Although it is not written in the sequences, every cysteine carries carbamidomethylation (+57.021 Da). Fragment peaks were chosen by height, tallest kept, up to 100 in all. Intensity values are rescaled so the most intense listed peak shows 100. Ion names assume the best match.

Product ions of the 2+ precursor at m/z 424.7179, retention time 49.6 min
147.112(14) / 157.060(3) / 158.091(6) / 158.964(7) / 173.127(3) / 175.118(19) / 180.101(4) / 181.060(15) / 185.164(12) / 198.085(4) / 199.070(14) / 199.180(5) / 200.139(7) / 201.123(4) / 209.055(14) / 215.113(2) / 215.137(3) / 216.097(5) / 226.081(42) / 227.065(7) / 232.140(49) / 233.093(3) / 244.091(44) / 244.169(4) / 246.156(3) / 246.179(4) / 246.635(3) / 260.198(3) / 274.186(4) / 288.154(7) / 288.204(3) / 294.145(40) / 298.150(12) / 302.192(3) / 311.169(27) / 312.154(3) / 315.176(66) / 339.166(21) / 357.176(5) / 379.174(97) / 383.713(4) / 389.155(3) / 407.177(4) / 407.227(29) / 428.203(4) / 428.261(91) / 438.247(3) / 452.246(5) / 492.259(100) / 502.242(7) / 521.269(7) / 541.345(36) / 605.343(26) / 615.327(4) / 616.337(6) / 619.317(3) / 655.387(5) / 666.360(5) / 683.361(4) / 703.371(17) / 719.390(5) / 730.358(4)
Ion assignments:
y(1) +R: 175.118
y(2) +G: 232.140
y(3) +M(ox): 379.174
y(4) +I: 492.259
y(4)(2+): 246.635
y(5) +I: 605.343
y(6) +N: 719.390
b(2) +EN: 244.091
b(3) +I: 357.176
y(1)-NH3: 158.091
y(2)-NH3: 215.113
y(3)-CH4SO: 315.176
y(4)-CH4SO: 428.261
y(5)-CH4SO: 541.345
y(6)-CH4SO: 655.387
b(2)-H2O: 226.081
b(2)-NH3: 227.065
b(3)-H2O: 339.166
b(4)-H2O: 452.246
a(2): 216.097
Sequence: ENIIM(ox)GR (confidence 0.99)
Mods: oxidation on M5
Chemical formula: C34H61N11O12S
Precursor error: -1.1 ppm
Share of listed intensity explained: 66%
From protein: DNA-directed RNA polymerase subunit beta' (rpoC, Q6MJ10)
Location: 1329-1335
Precursor neutral mass: 847.421 Da
Residues the ladder does not order: none

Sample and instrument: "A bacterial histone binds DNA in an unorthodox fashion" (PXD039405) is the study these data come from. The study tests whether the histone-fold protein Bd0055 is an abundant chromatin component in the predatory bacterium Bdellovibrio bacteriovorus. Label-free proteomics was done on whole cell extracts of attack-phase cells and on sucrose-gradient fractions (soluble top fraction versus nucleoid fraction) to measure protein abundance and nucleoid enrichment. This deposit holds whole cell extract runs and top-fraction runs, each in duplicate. Conditions of this sample: organism: Bdellovibrio bacteriovorus; material: cells; extract: whole cell extract; method: Q Exactive, HCD, 120 min gradient. The peptides come from proteins digested with trypsin. Method used for fragmentation: HCD.